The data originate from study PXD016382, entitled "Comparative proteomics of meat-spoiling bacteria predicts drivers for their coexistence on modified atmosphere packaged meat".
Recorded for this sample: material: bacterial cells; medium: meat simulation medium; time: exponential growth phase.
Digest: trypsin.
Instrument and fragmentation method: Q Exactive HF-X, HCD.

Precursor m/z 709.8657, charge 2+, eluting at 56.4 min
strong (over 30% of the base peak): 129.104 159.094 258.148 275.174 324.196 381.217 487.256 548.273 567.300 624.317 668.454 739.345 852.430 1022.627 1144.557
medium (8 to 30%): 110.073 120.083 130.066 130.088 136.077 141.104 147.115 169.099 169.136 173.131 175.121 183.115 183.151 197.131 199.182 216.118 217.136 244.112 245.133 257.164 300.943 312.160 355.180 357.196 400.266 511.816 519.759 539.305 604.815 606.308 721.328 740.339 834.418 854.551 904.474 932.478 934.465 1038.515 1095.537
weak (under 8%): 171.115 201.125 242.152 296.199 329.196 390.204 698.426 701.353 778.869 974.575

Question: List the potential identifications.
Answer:
  (pyro)-QVLGWLDHPDQK (confidence 99%)

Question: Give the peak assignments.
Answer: 147.115 y1 | 275.174 y2 | 390.204 y3 | 487.256 y4 | 624.317 y5 | 739.345 y6 | 852.430 y7 | 1038.515 y8 | 519.759 y8^2+ | 1095.537 y9 | 548.273 y9^2+ | 604.815 y10^2+ | 324.196 b3 | 381.217 b4 | 567.300 b5 | 932.478 b8 | 1144.557 b10 | 129.104 y1-H2O | 130.088 y1-NH3 | 257.164 y2-H2O | 258.148 y2-NH3 | 606.308 y5-H2O | 834.418 y7-H2O | 183.115 a2 | 296.199 a3 | 539.305 a5 | 904.474 a8 | 701.353 parent-NH3^2+ | 171.115 int(LG) | 244.112 int(GW) | 357.196 int(LGW) | 110.073 imm(H) | 159.094 imm(W)